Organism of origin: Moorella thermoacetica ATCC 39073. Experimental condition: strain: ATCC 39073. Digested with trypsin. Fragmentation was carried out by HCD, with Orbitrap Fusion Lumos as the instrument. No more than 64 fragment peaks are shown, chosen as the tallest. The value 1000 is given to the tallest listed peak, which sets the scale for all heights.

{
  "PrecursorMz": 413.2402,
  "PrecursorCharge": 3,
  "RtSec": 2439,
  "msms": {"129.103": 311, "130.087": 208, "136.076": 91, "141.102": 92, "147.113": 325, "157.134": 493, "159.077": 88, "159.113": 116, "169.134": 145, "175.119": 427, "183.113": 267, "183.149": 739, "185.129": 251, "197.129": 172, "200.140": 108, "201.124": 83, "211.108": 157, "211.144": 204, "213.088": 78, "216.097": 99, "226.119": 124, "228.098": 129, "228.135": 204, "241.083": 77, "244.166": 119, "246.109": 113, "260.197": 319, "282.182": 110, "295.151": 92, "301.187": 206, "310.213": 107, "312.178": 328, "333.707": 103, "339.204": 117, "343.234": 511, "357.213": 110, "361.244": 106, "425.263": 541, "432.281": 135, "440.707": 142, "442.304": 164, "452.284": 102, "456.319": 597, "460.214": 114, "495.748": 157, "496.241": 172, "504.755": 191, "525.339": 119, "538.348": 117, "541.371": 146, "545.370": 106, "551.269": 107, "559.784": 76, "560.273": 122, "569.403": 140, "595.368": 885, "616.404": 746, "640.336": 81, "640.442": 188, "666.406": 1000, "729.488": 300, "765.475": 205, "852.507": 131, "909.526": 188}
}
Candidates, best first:
- LNTGSVAGIIHR | 0.99
Modified residues: none
Chemical formula: C53H92N18O16
Precursor mass error: +4.0 ppm
Backbone bonds with an ion: 10 of 11
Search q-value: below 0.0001
Neutral mass: 1236.699 Da
Peak identities:
175.119	y1
312.178	y2
425.263	y3
538.348	y4
595.368	y5
666.406	y6
333.707	y6^2+
765.475	y7
852.507	y8
909.526	y9
228.135	b2
295.151	y2-NH3
211.108	b2-NH3
200.140	a2
301.187	a3
228.098	int. TGS-H2O
246.109	int. TGS